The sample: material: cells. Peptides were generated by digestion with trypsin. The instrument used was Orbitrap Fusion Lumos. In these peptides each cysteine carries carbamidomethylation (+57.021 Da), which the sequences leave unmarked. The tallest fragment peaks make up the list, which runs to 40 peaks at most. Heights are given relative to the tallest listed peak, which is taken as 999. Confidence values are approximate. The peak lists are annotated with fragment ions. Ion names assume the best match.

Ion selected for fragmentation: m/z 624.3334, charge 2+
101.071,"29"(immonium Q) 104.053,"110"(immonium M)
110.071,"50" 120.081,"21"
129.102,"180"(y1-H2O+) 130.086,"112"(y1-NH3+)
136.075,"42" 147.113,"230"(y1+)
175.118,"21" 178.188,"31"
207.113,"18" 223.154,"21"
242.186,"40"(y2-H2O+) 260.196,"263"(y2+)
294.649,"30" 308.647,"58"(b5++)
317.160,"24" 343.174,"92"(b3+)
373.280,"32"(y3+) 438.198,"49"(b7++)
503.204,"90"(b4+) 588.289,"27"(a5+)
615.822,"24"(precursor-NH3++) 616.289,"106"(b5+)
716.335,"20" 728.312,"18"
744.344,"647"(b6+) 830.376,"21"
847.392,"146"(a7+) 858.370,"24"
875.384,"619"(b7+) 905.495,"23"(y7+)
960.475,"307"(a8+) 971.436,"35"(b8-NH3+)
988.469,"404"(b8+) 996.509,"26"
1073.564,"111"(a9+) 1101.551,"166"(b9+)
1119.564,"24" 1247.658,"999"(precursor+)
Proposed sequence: RADCLQMILK, probability 99%
Chemical formula: C52H94N16O15S2; Error: -0.3 ppm; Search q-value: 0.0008; Neutral mass: 1246.652 Da; Order taken from the database: R1-D3